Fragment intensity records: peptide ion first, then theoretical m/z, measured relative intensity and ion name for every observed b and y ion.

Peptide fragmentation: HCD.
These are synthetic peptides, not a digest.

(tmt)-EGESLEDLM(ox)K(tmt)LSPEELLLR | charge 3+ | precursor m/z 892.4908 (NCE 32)
<peak mz="175.119" i="0.750"/> [y1]
<peak mz="359.213" i="0.500"/> [b1]
<peak mz="514.371" i="0.500"/> [y4]
<peak mz="545.277" i="0.250"/> [b3]
<peak mz="643.414" i="0.250"/> [y5]
<peak mz="803.924" i="0.250"/> [b10(2+)]
<peak mz="844.005" i="0.750"/> [y12(2+)]
<peak mz="860.466" i="0.500"/> [b11(2+)]
<peak mz="869.509" i="0.500"/> [y7]
<peak mz="903.982" i="0.250"/> [b12(2+)]
<peak mz="956.541" i="0.250"/> [y8]
<peak mz="989.462" i="1.000"/> [b7]

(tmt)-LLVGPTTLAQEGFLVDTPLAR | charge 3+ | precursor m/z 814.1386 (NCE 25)
<peak mz="175.119" i="0.118"/> [y1]
<peak mz="246.156" i="0.059"/> [y2]
<peak mz="343.254" i="0.088"/> [b1]
<peak mz="456.293" i="0.471"/> [y4]
<peak mz="555.407" i="0.323"/> [b3]
<peak mz="557.341" i="0.500"/> [y5]
<peak mz="612.428" i="0.088"/> [b4]
<peak mz="672.367" i="1.000"/> [y6]
<peak mz="673.359" i="0.265"/> [y12(2+)]
<peak mz="771.436" i="0.971"/> [y7]
<peak mz="810.529" i="0.118"/> [b6]
<peak mz="884.520" i="0.588"/> [y8]
<peak mz="911.576" i="0.294"/> [b7]
<peak mz="1024.660" i="0.441"/> [b8]
<peak mz="1031.588" i="0.265"/> [y9]
<peak mz="1088.610" i="0.794"/> [y10]
<peak mz="1095.698" i="0.618"/> [b9]
<peak mz="1217.652" i="0.353"/> [y11]
<peak mz="1223.756" i="0.147"/> [b10]
<peak mz="1345.711" i="0.265"/> [y12]
<peak mz="1416.748" i="0.088"/> [y13]

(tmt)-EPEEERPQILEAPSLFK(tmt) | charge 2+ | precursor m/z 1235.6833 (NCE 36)
<peak mz="359.213" i="0.580"/> [b1]
<peak mz="376.276" i="0.760"/> [y1]
<peak mz="456.266" i="0.040"/> [b2]
<peak mz="523.344" i="0.430"/> [y2]
<peak mz="585.308" i="0.100"/> [b3]
<peak mz="636.428" i="0.190"/> [y3]
<peak mz="714.351" i="0.150"/> [b4]
<peak mz="723.460" i="0.060"/> [y4]
<peak mz="790.412" i="0.080"/> [b11(2+)]
<peak mz="814.490" i="0.220"/> [y12(2+)]
<peak mz="820.513" i="0.700"/> [y5]
<peak mz="825.930" i="0.070"/> [b12(2+)]
<peak mz="843.393" i="0.140"/> [b5]
<peak mz="879.012" i="0.310"/> [y13(2+)]
<peak mz="891.550" i="0.480"/> [y6]
<peak mz="917.973" i="0.120"/> [b14(2+)]
<peak mz="943.533" i="0.160"/> [y14(2+)]
<peak mz="974.515" i="0.110"/> [b15(2+)]
<peak mz="999.494" i="0.270"/> [b6]
<peak mz="1020.593" i="0.120"/> [y7]
<peak mz="1048.049" i="0.080"/> [b16(2+)]
<peak mz="1056.581" i="1.000"/> [y16(2+)]
<peak mz="1133.677" i="0.160"/> [y8]
<peak mz="1471.872" i="0.230"/> [y11]
<peak mz="1579.817" i="0.210"/> [b11]
<peak mz="1650.854" i="0.080"/> [b12]

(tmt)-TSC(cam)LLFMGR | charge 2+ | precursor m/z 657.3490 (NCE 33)
<peak mz="175.119" i="0.520"/> [y1]
<peak mz="232.140" i="0.070"/> [y2]
<peak mz="331.218" i="0.240"/> [b1]
<peak mz="363.181" i="0.060"/> [y3]
<peak mz="418.250" i="0.050"/> [b2]
<peak mz="510.249" i="0.090"/> [y4]
<peak mz="578.281" i="0.300"/> [b3]
<peak mz="623.333" i="0.090"/> [y5]
<peak mz="691.365" i="0.640"/> [b4]
<peak mz="736.417" i="0.130"/> [y6]
<peak mz="804.449" i="1.000"/> [b5]
<peak mz="896.448" i="0.080"/> [y7]
<peak mz="951.517" i="0.640"/> [b6]
<peak mz="983.480" i="0.480"/> [y8]
<peak mz="1082.558" i="0.180"/> [b7]
<peak mz="1139.579" i="0.280"/> [b8]

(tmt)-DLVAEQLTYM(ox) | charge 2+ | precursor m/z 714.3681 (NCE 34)
<peak mz="166.053" i="1.000"/> [y1]
<peak mz="329.117" i="0.670"/> [y2]
<peak mz="345.197" i="0.270"/> [b1]
<peak mz="430.164" i="0.070"/> [y3]
<peak mz="458.281" i="0.270"/> [b2]
<peak mz="557.350" i="0.720"/> [b3]
<peak mz="628.387" i="0.640"/> [b4]
<peak mz="757.429" i="0.710"/> [b5]
<peak mz="885.488" i="0.740"/> [b6]
<peak mz="998.572" i="0.250"/> [b7]
<peak mz="1099.620" i="0.100"/> [b8]

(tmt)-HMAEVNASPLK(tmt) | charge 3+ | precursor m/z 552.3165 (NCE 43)
<peak mz="184.118" i="0.030"/> [b1(2+)]
<peak mz="249.638" i="0.310"/> [b2(2+)]
<peak mz="285.157" i="0.530"/> [b3(2+)]
<peak mz="293.710" i="0.240"/> [y3(2+)]
<peak mz="337.226" i="0.010"/> [y4(2+)]
<peak mz="349.678" i="0.980"/> [b4(2+)]
<peak mz="367.229" i="0.820"/> [b1]
<peak mz="376.276" i="1.000"/> [y1]
<peak mz="399.212" i="0.170"/> [b5(2+)]
<peak mz="456.234" i="0.100"/> [b6(2+)]
<peak mz="489.360" i="0.460"/> [y2]
<peak mz="491.753" i="0.050"/> [b7(2+)]
<peak mz="498.270" i="0.350"/> [b2]
<peak mz="569.307" i="0.290"/> [b3]
<peak mz="586.413" i="0.590"/> [y3]
<peak mz="673.445" i="0.110"/> [y4]
<peak mz="698.349" i="0.520"/> [b4]
<peak mz="744.482" i="0.030"/> [y5]
<peak mz="797.418" i="0.100"/> [b5]
<peak mz="858.525" i="0.010"/> [y6]
<peak mz="911.461" i="0.060"/> [b6]
<peak mz="982.498" i="0.010"/> [b7]

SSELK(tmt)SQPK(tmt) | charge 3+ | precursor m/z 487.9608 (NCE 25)
<peak mz="175.071" i="0.050"/> [b2]
<peak mz="237.168" i="0.080"/> [y2(2+)]
<peak mz="304.114" i="0.070"/> [b3]
<peak mz="376.276" i="0.050"/> [y1]
<peak mz="387.732" i="0.140"/> [b5(2+)]
<peak mz="417.198" i="0.030"/> [b4]
<peak mz="431.248" i="0.050"/> [b6(2+)]
<peak mz="473.328" i="1.000"/> [y2]
<peak mz="495.277" i="0.110"/> [b7(2+)]
<peak mz="523.342" i="0.090"/> [y5(2+)]
<peak mz="579.884" i="0.040"/> [y6(2+)]
<peak mz="601.387" i="0.040"/> [y3]
<peak mz="644.405" i="0.020"/> [y7(2+)]
<peak mz="688.419" i="0.100"/> [y4]
<peak mz="774.456" i="0.080"/> [b5]
<peak mz="861.488" i="0.020"/> [b6]
<peak mz="989.547" i="0.030"/> [b7]

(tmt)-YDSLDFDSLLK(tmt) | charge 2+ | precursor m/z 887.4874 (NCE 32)
<peak mz="376.276" i="0.970"/> [y1]
<peak mz="393.234" i="0.320"/> [b1]
<peak mz="489.360" i="0.430"/> [y2]
<peak mz="508.260" i="1.000"/> [b2]
<peak mz="595.292" i="0.220"/> [b3]
<peak mz="602.444" i="0.110"/> [y3]
<peak mz="689.476" i="0.920"/> [y4]
<peak mz="708.377" i="0.200"/> [b4]
<peak mz="804.503" i="0.160"/> [y5]
<peak mz="823.404" i="0.830"/> [b5]
<peak mz="951.571" i="0.450"/> [y6]
<peak mz="970.472" i="0.090"/> [b6]
<peak mz="1066.598" i="0.140"/> [y7]
<peak mz="1085.499" i="0.450"/> [b7]
<peak mz="1172.531" i="0.100"/> [b8]
<peak mz="1179.682" i="0.050"/> [y8]
<peak mz="1266.714" i="0.200"/> [y9]
<peak mz="1285.615" i="0.110"/> [b9]
<peak mz="1381.741" i="0.080"/> [y10]
<peak mz="1398.699" i="0.100"/> [b10]

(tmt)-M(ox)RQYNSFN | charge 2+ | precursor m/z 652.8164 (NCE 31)
<peak mz="133.061" i="0.800"/> [y1]
<peak mz="280.129" i="0.550"/> [y2]
<peak mz="367.161" i="0.120"/> [y3]
<peak mz="377.206" i="0.060"/> [b1]
<peak mz="412.718" i="0.130"/> [b4(2+)]
<peak mz="469.739" i="0.280"/> [b5(2+)]
<peak mz="513.255" i="0.730"/> [b6(2+)]
<peak mz="533.307" i="0.150"/> [b2]
<peak mz="586.790" i="1.000"/> [b7(2+)]
<peak mz="661.365" i="0.080"/> [b3]
<peak mz="824.429" i="0.060"/> [b4]
<peak mz="928.427" i="0.330"/> [y7]
<peak mz="938.472" i="0.140"/> [b5]
<peak mz="1025.504" i="0.180"/> [b6]
<peak mz="1172.572" i="0.080"/> [b7]

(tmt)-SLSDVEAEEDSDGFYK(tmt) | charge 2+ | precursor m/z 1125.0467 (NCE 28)
<peak mz="317.202" i="0.150"/> [b1]
<peak mz="376.276" i="0.310"/> [y1]
<peak mz="430.286" i="0.190"/> [b2]
<peak mz="517.318" i="0.120"/> [b3]
<peak mz="539.339" i="0.200"/> [y2]
<peak mz="632.345" i="0.630"/> [b4]
<peak mz="731.414" i="0.290"/> [b5]
<peak mz="743.429" i="1.000"/> [y4]
<peak mz="860.456" i="0.390"/> [b6]
<peak mz="931.493" i="0.170"/> [b7]
<peak mz="945.488" i="0.560"/> [y6]
<peak mz="1060.515" i="0.320"/> [y7]
<peak mz="1189.579" i="0.270"/> [b9]
<peak mz="1304.605" i="0.440"/> [b10]
<peak mz="1318.600" i="0.130"/> [y9]
<peak mz="1389.637" i="0.210"/> [y10]
<peak mz="1506.665" i="0.520"/> [b12]
<peak mz="1518.680" i="0.200"/> [y11]
<peak mz="1617.748" i="0.240"/> [y12]

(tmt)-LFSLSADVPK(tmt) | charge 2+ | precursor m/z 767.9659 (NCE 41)
<peak mz="343.254" i="0.450"/> [b1]
<peak mz="376.276" i="0.230"/> [y1]
<peak mz="473.328" i="1.000"/> [y2]
<peak mz="490.323" i="0.250"/> [b2]
<peak mz="572.397" i="0.220"/> [y3]
<peak mz="577.355" i="0.270"/> [b3]
<peak mz="687.424" i="0.040"/> [y4]
<peak mz="690.439" i="0.110"/> [b4]
<peak mz="758.461" i="0.030"/> [y5]
<peak mz="777.471" i="0.100"/> [b5]
<peak mz="845.493" i="0.050"/> [y6]
<peak mz="848.508" i="0.040"/> [b6]
<peak mz="958.577" i="0.010"/> [y7]
<peak mz="963.535" i="0.410"/> [b7]
<peak mz="1045.609" i="0.020"/> [y8]
<peak mz="1062.603" i="0.060"/> [b8]
<peak mz="1192.677" i="0.020"/> [y9]

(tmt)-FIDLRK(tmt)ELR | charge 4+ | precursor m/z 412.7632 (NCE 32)
<peak mz="175.119" i="0.020"/> [y1]
<peak mz="288.203" i="0.050"/> [y2]
<peak mz="348.568" i="1.000"/> [y6(3+)]
<peak mz="377.239" i="0.050"/> [b1]
<peak mz="387.755" i="0.050"/> [y4(2+)]
<peak mz="490.323" i="0.030"/> [b2]
<peak mz="605.350" i="0.350"/> [b3]

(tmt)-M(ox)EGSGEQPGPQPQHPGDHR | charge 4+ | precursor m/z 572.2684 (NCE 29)
<peak mz="175.119" i="0.140"/> [y1]
<peak mz="291.143" i="0.100"/> [y5(2+)]
<peak mz="312.178" i="1.000"/> [y2]
<peak mz="359.673" i="0.040"/> [y6(2+)]
<peak mz="377.206" i="0.080"/> [b1]
<peak mz="390.192" i="0.050"/> [y10(3+)]
<peak mz="409.199" i="0.040"/> [y11(3+)]
<peak mz="427.205" i="0.030"/> [y3]
<peak mz="441.550" i="0.230"/> [y12(3+)]
<peak mz="472.228" i="0.210"/> [y8(2+)]
<peak mz="484.226" i="0.030"/> [y4]
<peak mz="506.248" i="0.150"/> [b2]
<peak mz="527.250" i="0.020"/> [y14(3+)]
<peak mz="536.258" i="0.020"/> [y9(2+)]
<peak mz="563.270" i="0.210"/> [b3]
<peak mz="581.279" i="0.380"/> [y5]
<peak mz="584.784" i="0.160"/> [y10(2+)]
<peak mz="613.295" i="0.160"/> [y11(2+)]
<peak mz="650.302" i="0.420"/> [b4]
<peak mz="661.821" i="0.740"/> [y12(2+)]
<peak mz="707.323" i="0.460"/> [b5]
<peak mz="718.338" i="0.180"/> [y6]
<peak mz="836.366" i="0.470"/> [b6]
<peak mz="846.397" i="0.020"/> [y7]
<peak mz="853.394" i="0.040"/> [b14(2+)]
<peak mz="943.449" i="0.380"/> [y8]
<peak mz="964.424" i="0.240"/> [b7]
<peak mz="1071.508" i="0.010"/> [y9]